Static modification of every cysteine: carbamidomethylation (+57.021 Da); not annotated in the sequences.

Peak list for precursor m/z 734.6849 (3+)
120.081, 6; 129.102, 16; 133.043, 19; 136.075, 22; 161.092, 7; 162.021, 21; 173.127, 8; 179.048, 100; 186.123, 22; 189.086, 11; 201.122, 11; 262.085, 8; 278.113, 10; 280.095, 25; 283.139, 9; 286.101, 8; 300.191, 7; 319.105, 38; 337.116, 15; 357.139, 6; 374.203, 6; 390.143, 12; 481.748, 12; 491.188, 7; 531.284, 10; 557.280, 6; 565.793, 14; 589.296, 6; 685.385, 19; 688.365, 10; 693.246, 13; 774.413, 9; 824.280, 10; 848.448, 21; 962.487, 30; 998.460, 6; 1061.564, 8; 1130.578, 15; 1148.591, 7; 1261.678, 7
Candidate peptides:
  STGKPTLYNVSLVMSDTAGTC: secure, 99%
Elemental formula: C92H152N24O34S2; Error: -0.7 ppm; Share of listed intensity explained: 86%; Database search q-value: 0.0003; From protein: Immunoglobulin mu heavy chain (P0DOX6); Protein positions: 555-575; Neutral mass: 2201.033 Da; Peptide ends: one end was not made by the enzyme; Order not fixed by the main ion series: S1-T2, G3-K4, P5-L7, V13-A18
Assignments:
120.081, 6 <?>; 129.102, 16 <?>; 133.043, 19 <immonium C(cam)>; 136.075, 22 <immonium Y>; 161.092, 7 <a2>; 162.021, 21 <?>; 173.127, 8 <SL-CO internal>; 179.048, 100 <y1>; 186.123, 22 <GK internal>; 189.086, 11 <b2>; 201.122, 11 <SL internal>; 262.085, 8 <y2-H2O>; 278.113, 10 <YN internal>; 280.095, 25 <y2>; 283.139, 9 <?>; 286.101, 8 <?>; 300.191, 7 <VSL internal>; 319.105, 38 <y3-H2O>; 337.116, 15 <y3>; 357.139, 6 <?>; 374.203, 6 <b4>; 390.143, 12 <y4-H2O>; 481.748, 12 <b9^2+>; 491.188, 7 <y5-H2O>; 531.284, 10 <b10^2+>; 557.280, 6 <?>; 565.793, 14 <b11-H2O^2+>; 589.296, 6 <PTLYN internal>; 685.385, 19 <b7>; 688.365, 10 <PTLYNV internal>; 693.246, 13 <y7-H2O>; 774.413, 9 <?>; 824.280, 10 <y8-H2O>; 848.448, 21 <b8>; 962.487, 30 <b9>; 998.460, 6 <?>; 1061.564, 8 <b10>; 1130.578, 15 <b11-H2O>; 1148.591, 7 <b11>; 1261.678, 7 <b12>

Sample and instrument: The biological material was derived from Homo sapiens. The sample: material: serum; clinical group: HLA-conferred type 1 diabetes risk; time: time of delivery. The protease used was trypsin. Which instrument and fragmentation? Q Exactive HF and HCD.